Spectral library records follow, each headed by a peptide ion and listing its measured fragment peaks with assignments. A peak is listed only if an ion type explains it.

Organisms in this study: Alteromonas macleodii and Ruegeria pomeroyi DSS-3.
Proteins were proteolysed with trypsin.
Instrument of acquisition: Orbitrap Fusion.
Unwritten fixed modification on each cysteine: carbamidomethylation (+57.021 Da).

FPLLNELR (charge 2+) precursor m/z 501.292
158.09	8	y1-NH3
175.12	35	y1
183.15	52	int. PL-CO
199.18	9	int. LL-CO
211.14	30	int. PL
215.14	3	int. EL-CO
217.13	24	a2
227.18	2	int. LL
228.13	3	int. LN
243.13	3	int. EL
244.09	3	int. NE
245.13	27	b2
271.18	6	y2-NH3
288.20	30	y2
324.23	3	int. PLL
357.18	3	int. LNE
358.21	3	b3
417.24	5	y3
427.76	42	y7(2+)
514.26	3	y4-NH3
531.29	36	y4
644.37	100	y5
740.43	3	y6-NH3
757.46	96	y6
854.51	29	y7
Certainty: near certain

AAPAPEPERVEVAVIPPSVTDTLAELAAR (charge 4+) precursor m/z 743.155
169.10	28	int. AP
175.12	28	y1
199.11	12	int. PE-CO
201.12	13	int. VT
217.08	11	int. TD
227.10	16	int. PE
240.13	29	b3
246.16	21	y2
264.13	23	int. PPS-H2O
282.14	25	int. PPS
311.17	16	b4
317.19	25	y3
381.21	21	int. PPSV
430.28	30	y4
482.26	13	int. PPSVT
559.32	41	y5
597.29	20	int. PPSVTD
623.83	6	b12(2+)
630.36	100	y6
659.34	24	b13(2+)
708.88	14	b14(2+)
709.38	16	b14(2+)+i
711.88	17	y14-H2O(2+)
720.89	53	y14(2+)
844.49	29	y8
959.51	22	y9
1060.56	25	y10
1061.57	26	y10+i
1343.72	16	y13
1440.76	10	y14
1529.84	31	b15
Certainty: near certain